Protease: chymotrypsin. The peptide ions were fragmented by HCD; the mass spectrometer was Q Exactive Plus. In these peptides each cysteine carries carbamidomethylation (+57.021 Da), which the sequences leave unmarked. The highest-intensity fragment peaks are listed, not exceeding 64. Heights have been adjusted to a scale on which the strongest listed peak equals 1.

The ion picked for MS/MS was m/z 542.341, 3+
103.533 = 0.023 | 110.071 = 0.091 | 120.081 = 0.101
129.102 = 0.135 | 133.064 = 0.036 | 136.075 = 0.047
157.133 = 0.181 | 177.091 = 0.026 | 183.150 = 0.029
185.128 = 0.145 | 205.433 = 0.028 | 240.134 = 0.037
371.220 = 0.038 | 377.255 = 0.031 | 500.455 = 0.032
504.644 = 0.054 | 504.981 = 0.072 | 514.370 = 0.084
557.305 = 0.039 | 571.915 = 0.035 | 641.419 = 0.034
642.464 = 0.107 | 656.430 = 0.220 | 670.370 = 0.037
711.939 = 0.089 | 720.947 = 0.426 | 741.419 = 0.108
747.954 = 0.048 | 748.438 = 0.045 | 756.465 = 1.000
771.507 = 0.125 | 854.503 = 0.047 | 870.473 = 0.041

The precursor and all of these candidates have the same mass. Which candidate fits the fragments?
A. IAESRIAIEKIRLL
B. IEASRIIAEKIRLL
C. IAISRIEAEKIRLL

A
The b and y ion matches total 11 for A, 7 for B and 7 for C.

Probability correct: 99%
Peak annotations:
157.133  a2
185.128  b2
371.220  b7^2
377.255  y6-18^2
504.644  y13^3
504.981  y13^3 13C
514.370  y4
557.305  b5
642.464  y5
656.430  y11^2
711.939  y12-18^2
720.947  y12^2
741.419  b7
747.954  y13-17^2
756.465  y13^2
771.507  y6
854.503  b8